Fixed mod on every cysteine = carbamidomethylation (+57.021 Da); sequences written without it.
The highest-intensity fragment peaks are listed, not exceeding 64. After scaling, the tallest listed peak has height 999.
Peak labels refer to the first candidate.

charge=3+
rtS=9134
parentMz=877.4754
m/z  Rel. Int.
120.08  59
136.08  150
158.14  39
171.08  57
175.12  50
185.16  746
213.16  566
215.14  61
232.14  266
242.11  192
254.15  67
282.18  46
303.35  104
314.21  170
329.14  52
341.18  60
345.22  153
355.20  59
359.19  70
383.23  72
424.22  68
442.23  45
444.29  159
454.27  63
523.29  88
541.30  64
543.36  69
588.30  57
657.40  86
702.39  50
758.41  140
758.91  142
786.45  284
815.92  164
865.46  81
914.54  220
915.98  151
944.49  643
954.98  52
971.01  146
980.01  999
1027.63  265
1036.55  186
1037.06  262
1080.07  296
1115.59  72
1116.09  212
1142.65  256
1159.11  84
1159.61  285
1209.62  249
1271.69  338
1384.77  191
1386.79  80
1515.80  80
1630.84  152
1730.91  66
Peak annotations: 980.01 = y(18)++, 185.16 = a(2), 944.49 = y(17)++, 213.16 = b(2), 1271.69 = y(11), 1080.07 = y(20)++, 786.45 = y(7), 232.14 = y(2), 1027.63 = y(9), 1037.06 = y(19)++ M+1, 1142.65 = y(10), 1209.62 = y(23)++, 914.54 = y(8), 1384.77 = y(12), 1036.55 = y(19)++, 314.21 = b(3), 815.92 = y(14)++, 444.29 = y(4), 345.22 = y(3), 1630.84 = y(14), 915.98 = y(16)++, 971.01 = y(18)-H2O++, 758.91 = y(13)++ M+1, 758.41 = y(13)++, 657.40 = y(6), 1159.11 = y(22)++, 865.46 = y(15)++, 1515.80 = y(13), 1115.59 = b(12), 383.23 = b(4)-H2O, 359.19 = internal-SASI, 543.36 = y(5), 541.30 = b(6)-H2O, 454.27 = b(5)-H2O, 215.14 = internal-LT, 175.12 = y(1), 442.23 = internal-ENVV
Best candidate: VLTSASIAGTVDMLEDLKENVVIGR
Confidence in the match: 0.99
Modifications: none; Elemental formula: C113H196N30O39S; Theoretical neutral mass: 2629.3997 Da; Explained intensity: 81%; Cleavages seen: 22 of 24; Observed mass: 2629.404 Da

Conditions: The sample: organism: microbial mat metagenome (Epsilon- and Gammaproteobacteria); material: filamentous microbial biofilm; setting: shallow-water marine gas vent, about 3 m depth; extract: total protein, Laemmli buffer and urea, in-gel trypsin digest; method: label-free nanoLC-MS/MS, C18, Q Exactive HF, data-dependent acquisition. The peptides come from proteins digested with trypsin.